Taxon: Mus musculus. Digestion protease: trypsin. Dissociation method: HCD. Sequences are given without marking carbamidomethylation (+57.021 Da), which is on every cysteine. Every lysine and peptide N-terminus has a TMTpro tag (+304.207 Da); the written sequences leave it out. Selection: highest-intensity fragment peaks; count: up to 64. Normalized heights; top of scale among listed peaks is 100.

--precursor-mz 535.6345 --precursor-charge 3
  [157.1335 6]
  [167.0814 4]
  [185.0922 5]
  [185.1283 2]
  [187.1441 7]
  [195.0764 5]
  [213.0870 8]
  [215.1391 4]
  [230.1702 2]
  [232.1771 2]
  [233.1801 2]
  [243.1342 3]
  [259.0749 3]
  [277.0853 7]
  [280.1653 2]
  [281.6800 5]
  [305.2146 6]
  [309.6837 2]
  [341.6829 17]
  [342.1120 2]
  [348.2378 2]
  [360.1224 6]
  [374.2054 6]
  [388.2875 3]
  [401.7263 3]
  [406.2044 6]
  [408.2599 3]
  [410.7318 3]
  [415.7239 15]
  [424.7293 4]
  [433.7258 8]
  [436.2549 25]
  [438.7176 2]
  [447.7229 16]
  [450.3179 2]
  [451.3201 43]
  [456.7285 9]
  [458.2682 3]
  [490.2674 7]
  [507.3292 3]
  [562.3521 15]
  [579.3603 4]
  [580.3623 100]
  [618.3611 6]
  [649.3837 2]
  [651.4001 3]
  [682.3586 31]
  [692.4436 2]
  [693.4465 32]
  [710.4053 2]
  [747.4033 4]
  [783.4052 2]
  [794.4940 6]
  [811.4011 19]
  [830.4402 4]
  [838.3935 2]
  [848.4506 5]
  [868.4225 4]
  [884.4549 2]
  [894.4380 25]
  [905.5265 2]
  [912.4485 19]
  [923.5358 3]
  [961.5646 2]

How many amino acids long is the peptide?
8 residues in total.

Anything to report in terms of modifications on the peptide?
Yes. To be listed: oxidation on M3.

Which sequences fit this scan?
MVM[Oxidation]ETIEK (95%)

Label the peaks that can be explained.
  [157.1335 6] ?
  [167.0814 4] ?
  [185.0922 5] ?
  [185.1283 2] ?
  [187.1441 7] internal TI-CO
  [195.0764 5] ?
  [213.0870 8] ?
  [215.1391 4] internal TI
  [230.1702 2] ?
  [232.1771 2] ?
  [233.1801 2] ?
  [243.1342 3] internal IE
  [259.0749 3] internal M[Oxidation]E-H2O
  [277.0853 7] internal M[Oxidation]E
  [280.1653 2] ?
  [281.6800 5] y2-H2O++
  [305.2146 6] intact tag
  [309.6837 2] ?
  [341.6829 17] ?
  [342.1120 2] ?
  [348.2378 2] ?
  [360.1224 6] ?
  [374.2054 6] ?
  [388.2875 3] ?
  [401.7263 3] ?
  [406.2044 6] ?
  [408.2599 3] a1+
  [410.7318 3] ?
  [415.7239 15] ?
  [424.7293 4] ?
  [433.7258 8] ?
  [436.2549 25] b1+
  [438.7176 2] ?
  [447.7229 16] ?
  [450.3179 2] ?
  [451.3201 43] y1+
  [456.7285 9] ?
  [458.2682 3] ?
  [490.2674 7] ?
  [507.3292 3] a2+
  [562.3521 15] y2-H2O+
  [579.3603 4] ?
  [580.3623 100] y2+
  [618.3611 6] b3-CH4SO+
  [649.3837 2] ?
  [651.4001 3] ?
  [682.3586 31] b3+
  [692.4436 2] ?
  [693.4465 32] y3+
  [710.4053 2] ?
  [747.4033 4] b4-CH4SO+
  [783.4052 2] a4+
  [794.4940 6] y4+
  [811.4011 19] b4+
  [830.4402 4] ?
  [838.3935 2] ?
  [848.4506 5] b5-CH4SO+
  [868.4225 4] ?
  [884.4549 2] a5+
  [894.4380 25] b5-H2O+
  [905.5265 2] y5-H2O+
  [912.4485 19] b5+
  [923.5358 3] y5+
  [961.5646 2] ?

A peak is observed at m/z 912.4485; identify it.
m/z 912.4485 is due to b5+, that is, the first 5 residues (MVMET), charge 1+.